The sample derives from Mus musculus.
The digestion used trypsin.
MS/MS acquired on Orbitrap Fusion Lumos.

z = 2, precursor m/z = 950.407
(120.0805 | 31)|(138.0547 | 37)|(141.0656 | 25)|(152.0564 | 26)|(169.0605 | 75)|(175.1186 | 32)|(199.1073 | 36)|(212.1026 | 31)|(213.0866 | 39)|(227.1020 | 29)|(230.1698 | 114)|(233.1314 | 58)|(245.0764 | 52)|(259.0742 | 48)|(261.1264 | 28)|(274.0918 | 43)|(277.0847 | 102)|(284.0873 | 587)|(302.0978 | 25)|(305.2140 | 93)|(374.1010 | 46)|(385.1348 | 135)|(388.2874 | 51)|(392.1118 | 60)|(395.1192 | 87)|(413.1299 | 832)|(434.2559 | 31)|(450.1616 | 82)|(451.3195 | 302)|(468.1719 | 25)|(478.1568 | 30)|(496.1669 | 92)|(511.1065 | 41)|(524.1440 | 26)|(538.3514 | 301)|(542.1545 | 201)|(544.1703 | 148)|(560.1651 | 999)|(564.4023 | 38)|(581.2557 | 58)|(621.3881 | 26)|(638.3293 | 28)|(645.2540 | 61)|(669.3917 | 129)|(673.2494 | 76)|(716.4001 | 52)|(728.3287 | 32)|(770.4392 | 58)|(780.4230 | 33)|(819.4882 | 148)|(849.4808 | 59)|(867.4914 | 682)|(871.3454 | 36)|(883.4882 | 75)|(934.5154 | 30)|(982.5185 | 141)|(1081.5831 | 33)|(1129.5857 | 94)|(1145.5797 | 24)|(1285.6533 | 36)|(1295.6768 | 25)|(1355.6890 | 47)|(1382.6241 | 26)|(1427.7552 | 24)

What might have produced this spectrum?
{"[+42.0106]-S[+79.9663]GDEM[+15.9949]IFDPTMSK[+304.2071]": 0.99}

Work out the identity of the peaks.
* 120.08 = Imm-F
* 169.06 = b2-H3PO4
* 199.11 = int PT
* 213.09 = int DP
* 233.13 = int M[+15.9949]I-CO
* 245.08 = int DE
* 259.07 = int EM[+15.9949]-H2O
* 261.13 = int M[+15.9949]I
* 277.08 = int EM[+15.9949]
* 284.09 = b3-H3PO4
* 302.10 = int GDE
* 305.21 = tag ion
* 374.10 = int DEM[+15.9949]-H2O
* 392.11 = int DEM[+15.9949]
* 413.13 = b4-H3PO4
* 451.32 = y1
* 511.11 = b4
* 538.35 = y2
* 560.17 = b5-H3PO4
* 669.39 = y3
* 673.25 = b6-H3PO4
* 770.44 = y4
* 849.48 = y5-H2O
* 867.49 = y5
* 982.52 = y6
* 1129.59 = y7

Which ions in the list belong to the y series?
y1, y2, y3, y4, y5, y6 and y7.

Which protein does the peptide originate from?
Eukaryotic translation initiation factor 2 subunit 2 (Eif2s2, Q99L45), residues 2 to 14.

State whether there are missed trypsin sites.
Missed cleavages: none.

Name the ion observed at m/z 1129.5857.
Peak at m/z 1129.5857, assigned y7: the last 7 residues (FDPTMSK), charge 1+.